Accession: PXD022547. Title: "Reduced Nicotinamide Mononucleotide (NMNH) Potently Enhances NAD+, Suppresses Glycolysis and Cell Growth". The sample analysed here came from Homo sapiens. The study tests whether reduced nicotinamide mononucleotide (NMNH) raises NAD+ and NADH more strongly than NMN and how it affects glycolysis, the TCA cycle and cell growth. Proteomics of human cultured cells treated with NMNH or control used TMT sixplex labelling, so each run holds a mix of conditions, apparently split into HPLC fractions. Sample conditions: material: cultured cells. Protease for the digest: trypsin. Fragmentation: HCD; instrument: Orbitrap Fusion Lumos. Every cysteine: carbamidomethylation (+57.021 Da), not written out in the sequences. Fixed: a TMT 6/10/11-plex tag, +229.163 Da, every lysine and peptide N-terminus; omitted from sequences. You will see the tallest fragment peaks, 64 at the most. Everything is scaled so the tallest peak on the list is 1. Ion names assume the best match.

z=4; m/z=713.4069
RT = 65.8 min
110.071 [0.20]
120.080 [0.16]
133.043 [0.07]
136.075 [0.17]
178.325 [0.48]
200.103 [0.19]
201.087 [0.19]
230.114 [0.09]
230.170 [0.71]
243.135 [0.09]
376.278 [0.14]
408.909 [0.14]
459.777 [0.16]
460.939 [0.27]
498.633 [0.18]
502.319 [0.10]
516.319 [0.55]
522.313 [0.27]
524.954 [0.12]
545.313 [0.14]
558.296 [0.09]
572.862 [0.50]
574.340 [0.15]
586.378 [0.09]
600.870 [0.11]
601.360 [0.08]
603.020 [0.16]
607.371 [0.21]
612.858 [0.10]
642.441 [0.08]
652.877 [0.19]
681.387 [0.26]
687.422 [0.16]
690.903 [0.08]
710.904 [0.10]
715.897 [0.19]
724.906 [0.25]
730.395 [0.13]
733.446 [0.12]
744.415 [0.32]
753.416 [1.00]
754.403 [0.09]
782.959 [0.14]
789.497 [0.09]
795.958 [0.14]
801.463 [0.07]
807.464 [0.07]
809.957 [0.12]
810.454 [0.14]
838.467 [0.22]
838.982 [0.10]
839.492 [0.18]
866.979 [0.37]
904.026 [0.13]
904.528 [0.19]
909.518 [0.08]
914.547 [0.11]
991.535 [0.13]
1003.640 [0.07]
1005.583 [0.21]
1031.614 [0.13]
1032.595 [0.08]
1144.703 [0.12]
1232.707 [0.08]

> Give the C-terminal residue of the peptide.
Alanine [A].

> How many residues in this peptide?
The peptide has 23 residues.

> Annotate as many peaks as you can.
789.497 = y5, 904.528 = y6 +D, 1005.583 = y7 +T, 1232.707 = y10 +GGL, 459.777 = b6^2, 516.319 = b7^2 +I, 572.862 = b8^2 +I, 652.877 = b9^2 +C, 681.387 = b10^2 +G, 724.906 = b11^2 +S, 753.416 = b12^2 +G, 809.957 = b13^2 +L, 838.467 = b14^2 +G, 866.979 = b15^2 +G, 200.103 = y2-H2O, 201.087 = y2-NH3, 715.897 = b11-H2O^2, 744.415 = b12-H2O^2, 230.114 = int. TQ, 574.340 = int. TDK, 586.378 = int. DKL, 687.422 = int. LTDK, 110.071 = immonium H, 133.043 = immonium C(cam), 230.170 = cleaved tag, 810.454 = b13^2+i

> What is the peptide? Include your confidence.
HRPQVAIICGSGLGGLTDKLTQA - 99%

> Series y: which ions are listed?
y5, y6, y7 and y10.